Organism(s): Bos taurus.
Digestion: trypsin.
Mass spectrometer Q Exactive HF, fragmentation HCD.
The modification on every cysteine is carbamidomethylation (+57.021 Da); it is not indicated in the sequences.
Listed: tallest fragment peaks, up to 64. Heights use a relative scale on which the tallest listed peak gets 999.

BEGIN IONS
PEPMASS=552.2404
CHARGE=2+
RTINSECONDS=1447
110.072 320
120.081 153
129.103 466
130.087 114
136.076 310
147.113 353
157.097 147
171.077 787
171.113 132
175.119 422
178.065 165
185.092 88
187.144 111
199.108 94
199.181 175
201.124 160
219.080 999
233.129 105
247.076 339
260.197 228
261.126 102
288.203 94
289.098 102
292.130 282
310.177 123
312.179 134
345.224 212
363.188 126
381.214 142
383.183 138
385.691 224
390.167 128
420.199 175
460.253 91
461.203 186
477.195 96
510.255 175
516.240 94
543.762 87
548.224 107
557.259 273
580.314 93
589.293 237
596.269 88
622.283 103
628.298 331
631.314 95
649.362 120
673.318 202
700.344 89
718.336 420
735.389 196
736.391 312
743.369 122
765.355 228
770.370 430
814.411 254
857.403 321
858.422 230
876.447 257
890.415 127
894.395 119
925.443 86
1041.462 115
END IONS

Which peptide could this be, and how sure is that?
DMSPYEAYK 99%

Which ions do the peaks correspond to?
y1 at 147.113; y2 at 310.177; y3 at 381.214; y4 at 510.255; y5 at 673.318; y6 at 770.370; y6^2 at 385.691; y7 at 857.403; b2 at 247.076; y1-18 at 129.103; y1-17 at 130.087; y7-18^2 at 420.199; a2 at 219.080; internal-PYE at 390.167; internal-PYEA at 461.203; internal-SPYE at 477.195; imm(Y) at 136.076

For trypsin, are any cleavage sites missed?
No site was missed.

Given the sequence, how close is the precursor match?
The error is +1.9 ppm relative to the theoretical m/z of 552.2393.